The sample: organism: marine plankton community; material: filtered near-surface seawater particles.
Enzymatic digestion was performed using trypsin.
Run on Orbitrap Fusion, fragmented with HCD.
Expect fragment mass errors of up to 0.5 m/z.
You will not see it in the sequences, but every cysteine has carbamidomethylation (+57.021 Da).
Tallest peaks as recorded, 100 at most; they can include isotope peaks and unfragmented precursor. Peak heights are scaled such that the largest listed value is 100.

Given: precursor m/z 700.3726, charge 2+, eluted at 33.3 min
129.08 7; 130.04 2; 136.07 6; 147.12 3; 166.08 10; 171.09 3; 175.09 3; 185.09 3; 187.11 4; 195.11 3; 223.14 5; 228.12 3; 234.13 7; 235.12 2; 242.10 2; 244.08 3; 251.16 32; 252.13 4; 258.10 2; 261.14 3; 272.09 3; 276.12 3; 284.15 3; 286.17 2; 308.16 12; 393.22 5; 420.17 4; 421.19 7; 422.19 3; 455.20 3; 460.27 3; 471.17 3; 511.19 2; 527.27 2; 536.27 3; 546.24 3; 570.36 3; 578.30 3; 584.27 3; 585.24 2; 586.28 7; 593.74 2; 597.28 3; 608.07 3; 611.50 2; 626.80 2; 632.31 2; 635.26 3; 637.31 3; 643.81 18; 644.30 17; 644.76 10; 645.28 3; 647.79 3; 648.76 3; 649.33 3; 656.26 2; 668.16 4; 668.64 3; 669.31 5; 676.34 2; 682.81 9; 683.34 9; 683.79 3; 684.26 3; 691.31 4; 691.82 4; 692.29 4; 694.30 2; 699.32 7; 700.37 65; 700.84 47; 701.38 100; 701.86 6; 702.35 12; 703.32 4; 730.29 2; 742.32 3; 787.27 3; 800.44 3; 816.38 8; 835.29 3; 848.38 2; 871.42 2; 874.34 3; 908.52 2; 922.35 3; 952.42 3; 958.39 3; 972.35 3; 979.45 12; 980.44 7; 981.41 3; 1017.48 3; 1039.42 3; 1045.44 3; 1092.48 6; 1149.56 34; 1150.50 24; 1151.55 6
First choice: IHGIYDPAIGSTR
ID confidence: 0.99
Elemental formula: C62H98N18O19
Share of listed intensity explained: 30%
Backbone bonds with an ion: 8 of 12
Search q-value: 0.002
Precursor neutral mass: 1398.731 Da
Labelled peaks: imm. Y = 136.07, y1+ = 175.09, a2+ = 223.14, b2+ = 251.16, y2-H2O+ = 258.10, y2+ = 276.12, b3+ = 308.16, a4+ = 393.22, y4+ = 420.17, b4+ = 421.19, b4+ isotope = 422.19, b5+ = 584.27, y6-H2O+ = 586.28, y12++ = 643.81, y7-H2O+ = 683.34, p-H2O++ = 691.31, y8+ = 816.38, a9+ = 952.42, y9+ = 979.45, y10+ = 1092.48, y11+ = 1149.56, y11+ isotope = 1150.50